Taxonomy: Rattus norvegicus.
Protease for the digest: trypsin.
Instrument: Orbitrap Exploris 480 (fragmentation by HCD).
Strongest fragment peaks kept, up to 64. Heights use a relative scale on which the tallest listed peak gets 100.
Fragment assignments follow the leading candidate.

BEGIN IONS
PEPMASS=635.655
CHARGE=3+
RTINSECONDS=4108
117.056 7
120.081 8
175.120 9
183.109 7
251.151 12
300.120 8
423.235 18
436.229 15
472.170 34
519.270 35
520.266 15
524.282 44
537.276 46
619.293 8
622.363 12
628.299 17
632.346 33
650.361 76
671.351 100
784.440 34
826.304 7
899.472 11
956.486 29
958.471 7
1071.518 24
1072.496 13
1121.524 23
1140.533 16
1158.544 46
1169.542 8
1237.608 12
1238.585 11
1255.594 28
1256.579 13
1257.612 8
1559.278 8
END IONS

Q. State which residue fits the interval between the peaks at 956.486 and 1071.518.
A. Gap 115.032: aspartate (D), residue mass 115.027.

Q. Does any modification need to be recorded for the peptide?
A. No modification to report.

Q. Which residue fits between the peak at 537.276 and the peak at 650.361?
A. Observed difference: 113.085. Matching residue: leucine or isoleucine (L/I). Residue mass: 113.084.

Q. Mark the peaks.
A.
120.081,imm F
175.120,y1
251.151,b2
300.120,int PSD
423.235,y3
436.229,b4
472.170,int PSDGD
519.270,b5-H2O
524.282,y4
537.276,b5
619.293,y11-H2O^2
622.363,a6
628.299,y11^2
632.346,b6-H2O
650.361,b6
671.351,y5
784.440,y6
899.472,y7
956.486,y8
1071.518,y9
1121.524,b11
1140.533,y10-H2O
1158.544,y10
1238.585,y11-NH3
1255.594,y11

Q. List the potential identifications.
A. IHGQTIPSDGDIFTFTR (confidence 99%)

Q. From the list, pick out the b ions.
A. b2, b4, b5, b6 and b11.

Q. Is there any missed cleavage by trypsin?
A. No site was missed.

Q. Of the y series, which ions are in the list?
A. y1, y3, y4, y5, y6, y7, y8, y9, y10 and y11.

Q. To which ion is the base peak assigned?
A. The signal at m/z 671.351 corresponds to y5, namely the last 5 residues (FTFTR), charge 1+.